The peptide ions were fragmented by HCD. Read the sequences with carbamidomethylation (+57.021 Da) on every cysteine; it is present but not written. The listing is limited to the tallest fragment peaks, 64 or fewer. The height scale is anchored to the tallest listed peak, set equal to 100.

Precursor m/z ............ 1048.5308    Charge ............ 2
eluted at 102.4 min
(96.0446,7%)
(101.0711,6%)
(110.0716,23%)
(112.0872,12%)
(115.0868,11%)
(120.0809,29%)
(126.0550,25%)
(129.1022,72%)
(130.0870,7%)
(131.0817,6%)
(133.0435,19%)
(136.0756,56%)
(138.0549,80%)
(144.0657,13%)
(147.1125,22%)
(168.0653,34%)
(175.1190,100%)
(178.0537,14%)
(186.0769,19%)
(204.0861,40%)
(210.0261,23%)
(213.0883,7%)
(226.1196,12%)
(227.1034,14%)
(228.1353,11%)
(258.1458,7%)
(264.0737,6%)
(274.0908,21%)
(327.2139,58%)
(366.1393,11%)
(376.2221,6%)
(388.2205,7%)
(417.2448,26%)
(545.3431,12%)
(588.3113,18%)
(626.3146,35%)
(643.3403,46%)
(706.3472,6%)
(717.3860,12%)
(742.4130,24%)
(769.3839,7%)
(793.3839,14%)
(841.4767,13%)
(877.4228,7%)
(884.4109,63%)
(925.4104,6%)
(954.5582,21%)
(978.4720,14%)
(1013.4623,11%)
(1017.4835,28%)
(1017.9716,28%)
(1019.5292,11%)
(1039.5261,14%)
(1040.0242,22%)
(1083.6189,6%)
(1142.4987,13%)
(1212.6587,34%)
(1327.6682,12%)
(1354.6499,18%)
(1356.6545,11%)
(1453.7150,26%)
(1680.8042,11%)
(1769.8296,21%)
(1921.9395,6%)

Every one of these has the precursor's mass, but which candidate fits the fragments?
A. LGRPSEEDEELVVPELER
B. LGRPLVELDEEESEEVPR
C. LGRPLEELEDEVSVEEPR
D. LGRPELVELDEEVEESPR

Selected: A, LGRPSEEDEELVVPELER.

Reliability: confident, 99%
Explained peaks: 112.0872 = imm(R-NH3); 175.1190 = y1; 227.1034 = internal PE; 327.2139 = b3; 417.2448 = y3; 626.3146 = y5-NH3; 643.3403 = y5; 742.4130 = y6; 769.3839 = b7; 793.3839 = y13++; 841.4767 = y7; 884.4109 = b8; 954.5582 = y8; 1013.4623 = b9; 1039.5261 = p-H2O++; 1040.0242 = p-NH3++; 1142.4987 = b10; 1212.6587 = y10; 1327.6682 = y11; 1354.6499 = b12; 1453.7150 = b13; 1769.8296 = y15; 1921.9395 = b17